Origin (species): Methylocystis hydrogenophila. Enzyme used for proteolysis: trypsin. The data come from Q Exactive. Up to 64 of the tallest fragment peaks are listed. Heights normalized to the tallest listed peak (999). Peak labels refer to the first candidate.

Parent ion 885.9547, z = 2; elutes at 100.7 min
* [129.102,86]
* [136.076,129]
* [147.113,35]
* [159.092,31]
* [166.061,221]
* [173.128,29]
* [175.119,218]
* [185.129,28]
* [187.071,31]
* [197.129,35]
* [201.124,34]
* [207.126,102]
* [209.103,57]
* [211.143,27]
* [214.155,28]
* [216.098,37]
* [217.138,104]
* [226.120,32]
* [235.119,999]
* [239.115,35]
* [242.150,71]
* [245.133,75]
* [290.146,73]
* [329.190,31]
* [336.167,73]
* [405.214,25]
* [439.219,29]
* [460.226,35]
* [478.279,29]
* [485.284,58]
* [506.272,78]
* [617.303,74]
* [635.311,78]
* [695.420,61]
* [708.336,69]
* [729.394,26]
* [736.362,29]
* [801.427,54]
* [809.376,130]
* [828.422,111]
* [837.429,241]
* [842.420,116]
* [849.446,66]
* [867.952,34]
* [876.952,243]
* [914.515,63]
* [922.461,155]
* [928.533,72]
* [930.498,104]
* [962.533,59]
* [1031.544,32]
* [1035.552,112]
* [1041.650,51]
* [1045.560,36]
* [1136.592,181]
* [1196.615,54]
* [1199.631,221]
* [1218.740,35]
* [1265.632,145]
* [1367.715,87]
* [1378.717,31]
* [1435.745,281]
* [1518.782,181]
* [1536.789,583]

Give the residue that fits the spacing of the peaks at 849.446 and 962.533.
It works out to 113.087, which fits leucine or isoleucine (L/I) (residue mass 113.084).

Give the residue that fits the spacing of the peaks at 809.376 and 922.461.
The spacing of 113.085 matches leucine or isoleucine (L/I), whose residue mass is 113.084.

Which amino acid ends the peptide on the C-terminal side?
Arginine (R)

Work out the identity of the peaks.
175.119 = y_1 +R, 290.146 = y_2 +D, 708.336 = y_6, 809.376 = y_7 +T, 922.461 = y_8 +I, 1035.552 = y_9 +L, 1136.592 = y_10 +T, 1265.632 = y_11 +E, 1378.717 = y_12 +L, 1435.745 = y_13 +G, 1536.789 = y_14 +T, 837.429 = y_15(2+) +H, 235.119 = b_2 +PH, 336.167 = b_3 +T, 506.272 = b_5 +GL, 635.311 = b_6 +E, 736.362 = b_7 +T, 849.446 = b_8 +L, 962.533 = b_9 +I, 1518.782 = y_14-H2O, 828.422 = y_15-H2O(2+), 617.303 = b_6-H2O, 1045.560 = b_10-H2O, 207.126 = a_2, 478.279 = a_5, 876.952 = p-H2O(2+), 239.115 = HT internal

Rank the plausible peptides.
PHTGLETLITAAFEDR, probability 99%

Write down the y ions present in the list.
y1, y2, y6, y7, y8, y9, y10, y11, y12, y13, y14 and y15.

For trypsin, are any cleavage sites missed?
No site was missed.

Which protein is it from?
2,3,4,5-tetrahydropyridine-2,6-dicarboxylate N-succinyltransferase (dapD, A0A9W6GT98, Methylocystis echinoides), residues 2 to 17.

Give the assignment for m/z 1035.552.
m/z 1035.552 represents y_9, namely the last 9 residues (LITAAFEDR), charge 1+.